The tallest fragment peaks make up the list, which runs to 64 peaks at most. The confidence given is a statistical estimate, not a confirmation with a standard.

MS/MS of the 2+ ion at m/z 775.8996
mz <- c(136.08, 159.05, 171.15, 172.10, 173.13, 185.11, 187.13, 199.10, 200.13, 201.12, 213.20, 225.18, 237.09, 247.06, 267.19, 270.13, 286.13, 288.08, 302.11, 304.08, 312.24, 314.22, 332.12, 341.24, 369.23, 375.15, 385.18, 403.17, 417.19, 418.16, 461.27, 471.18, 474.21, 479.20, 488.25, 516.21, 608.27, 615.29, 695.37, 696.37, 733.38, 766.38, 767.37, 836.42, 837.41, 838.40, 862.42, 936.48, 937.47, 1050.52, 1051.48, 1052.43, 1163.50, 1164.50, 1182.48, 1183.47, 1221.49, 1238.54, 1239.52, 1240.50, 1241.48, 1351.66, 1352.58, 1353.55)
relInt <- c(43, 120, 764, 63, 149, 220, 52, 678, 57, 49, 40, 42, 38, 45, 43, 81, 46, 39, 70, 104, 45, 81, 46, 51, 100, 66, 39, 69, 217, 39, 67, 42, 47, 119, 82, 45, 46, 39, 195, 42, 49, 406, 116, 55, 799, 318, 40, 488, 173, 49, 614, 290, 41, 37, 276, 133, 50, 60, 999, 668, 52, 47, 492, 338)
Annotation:
* 185.11 = y1
* 332.12 = y2
* 479.20 = y3
* 608.27 = y4
* 695.37 = y5
* 766.38 = y6
* 837.41 = y7
* 936.48 = y8
* 1051.48 = y9
* 1182.48 = y10
* 1239.52 = y11
* 1352.58 = y12
* 199.10 = b2
* 312.24 = b3
* 369.23 = b4
* 615.29 = b6
* 314.22 = y2-H2O
* 461.27 = y3-H2O
* 1221.49 = y11-H2O
* 171.15 = a2
* 341.24 = a4
* 838.40 = y7 iso1
* 937.47 = y8 iso1
* 1052.43 = y9 iso1
* 1183.47 = y10 iso1
* 1240.50 = y11 iso1
* 1353.55 = y12 iso1
Suggested sequence: VVIGMDVAASEFFR[Label:13C(6)15N(4)]
Conf.: 0.99
Alternatives: none found
Mods: a heavy SILAC label on R14; Elemental formula: C64[13C]6H109N13[15N]4O20S; Intensity explained: 79%; Protein match: Alpha-enolase (ENO1, P06733); Order not shown by the fragments: none

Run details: Source organism: Homo sapiens. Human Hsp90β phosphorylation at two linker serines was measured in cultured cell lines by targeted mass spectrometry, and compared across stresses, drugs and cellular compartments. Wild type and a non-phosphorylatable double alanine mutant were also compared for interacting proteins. Source instrument: Orbitrap Fusion. Fragment masses are of low resolution, good to about 0.5 m/z.